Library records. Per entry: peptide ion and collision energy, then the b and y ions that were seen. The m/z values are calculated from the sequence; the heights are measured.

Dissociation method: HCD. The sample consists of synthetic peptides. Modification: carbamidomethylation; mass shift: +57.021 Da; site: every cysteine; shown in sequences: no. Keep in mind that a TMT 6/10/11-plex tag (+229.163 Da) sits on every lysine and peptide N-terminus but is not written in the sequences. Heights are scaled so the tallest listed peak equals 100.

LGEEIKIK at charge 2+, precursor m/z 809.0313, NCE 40
343.25 51 b1
376.28 89 y1
400.28 25 b2
480.35 11 y4++
489.36 53 y2
529.32 54 b3
544.88 8 y5++
564.86 27 b6++
621.40 7 b7++
637.91 11 y7++
658.36 100 b4
771.45 49 b5
846.62 52 y3
959.70 32 y4
1088.74 24 y5
1128.70 65 b6
1217.79 8 y6
1241.79 19 b7
1274.81 45 y7

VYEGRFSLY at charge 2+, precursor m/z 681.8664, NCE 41
182.08 28 y1
295.17 17 y2
329.24 100 b1
417.74 56 b5++
491.27 8 b6++
492.30 81 b2
534.79 23 b7++
591.33 11 b8++
621.34 95 b3
678.37 50 b4
685.37 8 y5
742.39 94 y6
871.43 42 y7
981.54 3 b6
1034.49 70 y8

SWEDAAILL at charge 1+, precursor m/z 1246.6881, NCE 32
317.20 12 b1
503.28 10 b2
632.32 16 b3
747.35 74 b4
818.39 51 b5
889.43 100 b6
1002.51 59 b7
1115.59 22 b8

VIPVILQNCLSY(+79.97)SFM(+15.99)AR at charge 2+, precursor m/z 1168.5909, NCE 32
175.12 7 y1
329.24 70 b1
442.32 100 b2
539.38 3 b3
627.29 2 y5
638.44 16 b4
751.53 15 b5
864.61 10 b6
947.93 3 y15++
957.35 3 y7
992.67 4 b7
1004.48 3 y16++
1106.71 3 b8
1344.51 4 y10
1585.65 5 y12
1698.74 3 y13
1797.81 2 y14
1894.86 14 y15
1943.99 4 b14

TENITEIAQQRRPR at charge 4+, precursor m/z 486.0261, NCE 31
175.12 2 y1
272.17 3 y2
331.22 4 b1
342.21 5 y8+++
385.22 3 y9+++
418.91 16 y10+++
420.75 3 y6++
456.27 14 y7++
456.60 3 y11+++
460.26 25 b2
512.81 30 y8++
557.31 2 b12+++
574.30 97 b3
577.33 62 y9++
589.66 2 b13+++
627.85 100 y10++
684.40 6 y11++
687.39 20 b4
741.42 1 y12++
788.44 4 b5
917.48 4 b6

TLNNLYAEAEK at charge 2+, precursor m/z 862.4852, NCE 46
331.22 100 b1
376.28 41 y1
444.30 42 b2
505.32 15 y2
558.34 65 b3
576.36 20 y3
672.39 80 b4
705.40 8 y4
776.44 9 y5
785.47 23 b5
939.50 4 y6
948.54 9 b6
1019.57 3 b7
1148.61 1 b8

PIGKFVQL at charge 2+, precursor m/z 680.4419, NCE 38
132.10 3 y1
260.16 5 y2
327.22 4 b1
427.80 20 b4++
440.31 28 b2
497.33 10 b3
501.33 68 b5++
550.87 100 b6++
614.89 81 b7++
854.59 4 b4
863.56 7 y5
920.58 39 y6
1001.65 5 b5
1033.66 14 y7
1100.72 4 b6

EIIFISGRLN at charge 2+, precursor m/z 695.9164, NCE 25
133.06 5 y1
246.14 9 y2
359.21 53 b1
402.25 2 y3
459.27 8 y4
472.30 42 b2
546.30 15 y5
573.35 79 b8++
585.38 35 b3
629.89 100 b9++
659.38 13 y6
732.45 18 b4
806.45 23 y7
845.53 17 b5
919.54 15 y8
932.57 5 b6
1032.62 15 y9

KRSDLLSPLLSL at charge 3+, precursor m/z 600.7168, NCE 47
132.10 32 y1
219.13 37 y2
372.27 3 b2++
415.78 2 b3++
473.30 100 b4++
529.84 21 b5++
586.38 17 b6++
629.90 18 b7++
678.42 8 b8++
734.97 3 b9++
945.59 3 b4
1058.67 2 b5
1171.76 1 b6

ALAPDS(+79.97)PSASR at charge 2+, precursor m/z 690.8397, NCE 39
175.12 64 y1
262.15 10 y2
301.21 66 b1
333.19 11 y3
414.29 75 b2
485.33 100 b3
517.27 99 y5
697.41 26 b5

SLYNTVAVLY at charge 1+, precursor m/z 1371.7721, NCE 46
317.20 100 b1
430.29 60 b2
593.35 39 b3
707.39 45 b4
808.44 12 b5
907.51 1 b6